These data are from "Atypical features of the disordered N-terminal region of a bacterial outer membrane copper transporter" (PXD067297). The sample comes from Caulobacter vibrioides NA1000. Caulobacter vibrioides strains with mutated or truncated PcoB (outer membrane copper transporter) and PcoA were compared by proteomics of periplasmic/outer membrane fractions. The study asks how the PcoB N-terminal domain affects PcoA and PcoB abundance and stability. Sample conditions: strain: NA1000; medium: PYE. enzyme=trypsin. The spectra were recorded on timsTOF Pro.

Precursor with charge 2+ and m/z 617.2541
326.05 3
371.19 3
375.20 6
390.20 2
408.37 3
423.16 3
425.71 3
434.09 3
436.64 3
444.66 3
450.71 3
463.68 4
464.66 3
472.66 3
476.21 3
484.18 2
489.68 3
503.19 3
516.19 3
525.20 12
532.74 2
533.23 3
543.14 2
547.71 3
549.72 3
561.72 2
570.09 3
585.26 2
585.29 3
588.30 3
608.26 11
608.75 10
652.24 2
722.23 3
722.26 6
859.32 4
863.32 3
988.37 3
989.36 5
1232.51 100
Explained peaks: y3 = 375.20; y7 = 863.32; y8^2 = 489.68; y9^2 = 525.20; b4 = 371.19; b7 = 722.26; b8 = 859.32; b9 = 988.37; y7-H2O^2 = 423.16; y9-H2O^2 = 516.19; precursor-H2O^2 = 608.26; precursor-NH3^2 = 608.75
Candidate: LAADPDDHEAR and an aluminium ion in place of three protons (+23.958 Da), position not fixed by the fragments [high]
Organism: Caulobacter vibrioides
Observed mass: 1232.494 Da